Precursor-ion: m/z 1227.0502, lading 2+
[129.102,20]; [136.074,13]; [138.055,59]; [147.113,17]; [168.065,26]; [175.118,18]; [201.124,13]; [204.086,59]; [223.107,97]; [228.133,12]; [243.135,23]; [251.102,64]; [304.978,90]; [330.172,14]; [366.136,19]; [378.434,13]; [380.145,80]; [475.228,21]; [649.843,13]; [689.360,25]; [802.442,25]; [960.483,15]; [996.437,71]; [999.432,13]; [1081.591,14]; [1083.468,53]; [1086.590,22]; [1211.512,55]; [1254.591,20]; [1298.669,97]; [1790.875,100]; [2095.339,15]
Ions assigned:
mz,ion
136.074,imm. Y
175.118,y1+
243.135,b2+
996.437,y7+
1083.468,y8+
1211.512,y9+
Top hit: LELTNDGAEDAIQSPWC(cam)SQYR, fairly high, 90%
Chemical formula: C104H157N29O38S; Theoretical neutral mass: 2452.0965 Da; Mass error: -4.3 ppm; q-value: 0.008; Protein: Mitotic checkpoint serine/threonine-protein kinase BUB1 beta (Bub1b, Q9Z1S0); Residues: 696-716; Protein's organism: Mus musculus; Residues the ladder does not order: L1-E2, L3-I12, P15-Y20

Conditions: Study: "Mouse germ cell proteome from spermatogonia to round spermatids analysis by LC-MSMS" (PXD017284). Sample source (organism): Mus musculus. Sample details: material: male germ cells; time: round spermatids; fraction: fraction 1. enzyme=trypsin. Setup: Q Exactive HF, HCD.